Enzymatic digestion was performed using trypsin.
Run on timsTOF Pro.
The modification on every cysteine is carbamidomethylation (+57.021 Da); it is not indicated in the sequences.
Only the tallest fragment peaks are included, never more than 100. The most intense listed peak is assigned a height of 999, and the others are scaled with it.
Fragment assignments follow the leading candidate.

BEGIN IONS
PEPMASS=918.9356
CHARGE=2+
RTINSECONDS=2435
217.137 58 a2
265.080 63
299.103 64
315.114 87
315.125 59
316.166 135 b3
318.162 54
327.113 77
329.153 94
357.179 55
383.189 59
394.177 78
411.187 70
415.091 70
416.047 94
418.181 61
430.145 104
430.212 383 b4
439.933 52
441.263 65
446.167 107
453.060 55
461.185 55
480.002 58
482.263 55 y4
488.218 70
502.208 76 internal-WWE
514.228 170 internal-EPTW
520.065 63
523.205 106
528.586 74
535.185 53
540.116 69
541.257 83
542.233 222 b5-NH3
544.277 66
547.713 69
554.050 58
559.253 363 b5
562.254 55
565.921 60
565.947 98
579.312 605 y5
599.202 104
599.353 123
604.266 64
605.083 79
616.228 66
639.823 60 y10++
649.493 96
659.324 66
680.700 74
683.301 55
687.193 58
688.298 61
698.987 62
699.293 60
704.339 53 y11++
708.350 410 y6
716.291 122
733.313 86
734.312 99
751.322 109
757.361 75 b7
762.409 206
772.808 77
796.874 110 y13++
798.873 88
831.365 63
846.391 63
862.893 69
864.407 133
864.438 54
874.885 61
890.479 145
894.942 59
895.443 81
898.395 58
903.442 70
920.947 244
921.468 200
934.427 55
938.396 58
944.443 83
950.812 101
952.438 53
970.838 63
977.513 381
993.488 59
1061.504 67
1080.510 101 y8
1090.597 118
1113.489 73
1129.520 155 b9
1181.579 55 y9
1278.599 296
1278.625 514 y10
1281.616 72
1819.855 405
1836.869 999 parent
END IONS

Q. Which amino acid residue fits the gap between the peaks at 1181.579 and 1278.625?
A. Between the peaks lies a gap of 97.046, matching proline (P), for which the residue mass is 97.053.

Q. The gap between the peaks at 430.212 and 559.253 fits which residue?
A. gap=129.041; residue=glutamate (E); residue mass=129.043

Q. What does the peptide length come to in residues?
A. It contains 15 residues.

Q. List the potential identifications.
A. IMANEPTWWEPAYTK
Probability: 99%
Runners-up: n/a

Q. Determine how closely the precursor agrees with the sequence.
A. Since the calculated m/z is 918.9349, the error works out to +0.8 ppm.

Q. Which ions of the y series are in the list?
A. y4, y5, y6, y8, y9, y10, y11 and y13.